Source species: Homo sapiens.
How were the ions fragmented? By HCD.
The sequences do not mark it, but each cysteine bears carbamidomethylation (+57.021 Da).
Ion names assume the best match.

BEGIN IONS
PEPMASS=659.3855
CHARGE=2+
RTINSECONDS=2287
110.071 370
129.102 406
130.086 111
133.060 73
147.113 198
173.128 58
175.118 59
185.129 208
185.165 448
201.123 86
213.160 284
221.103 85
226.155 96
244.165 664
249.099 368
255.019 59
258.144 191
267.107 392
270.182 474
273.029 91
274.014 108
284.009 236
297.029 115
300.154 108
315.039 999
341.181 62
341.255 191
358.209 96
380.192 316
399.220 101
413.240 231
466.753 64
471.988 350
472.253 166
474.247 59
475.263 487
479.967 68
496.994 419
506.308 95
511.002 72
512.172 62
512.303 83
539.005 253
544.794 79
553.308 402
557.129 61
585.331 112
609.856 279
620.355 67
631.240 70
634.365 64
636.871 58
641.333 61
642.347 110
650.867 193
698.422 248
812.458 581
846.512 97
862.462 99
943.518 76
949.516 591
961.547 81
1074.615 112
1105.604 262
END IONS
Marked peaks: 244.165 (y2); 949.516 (y8); 812.458 (y7); 475.263 (y8^2); 270.182 (b3); 185.165 (a2); 129.102 (y1-H2O); 553.308 (y10^2); 110.071 (imm(H)); 213.160 (b2); 609.856 (y11^2); 1105.604 (y10); 698.422 (y6); 147.113 (y1); 650.867 (p-NH3^2); 472.253 (y4); 585.331 (y5); 1074.615 (b10); 130.086 (y1-NH3); 846.512 (b8); 358.209 (y3); 226.155 (y2-H2O); 506.308 (b5); 544.794 (y10-NH3^2); 943.518 (b9-NH3); 620.355 (b6); 466.753 (y8-NH3^2); 341.181 (y3-NH3)
Hits:
1. VLGVHNLLNNPK	high, 99%
Chemical formula: C59H100N18O16
Calculated mass: 1316.7565 Da
Precursor mass error: -0.0 ppm
Matched intensity: 54%
Backbone bonds with an ion: 11 of 11
Organism: Homo sapiens
Measured neutral mass: 1316.756 Da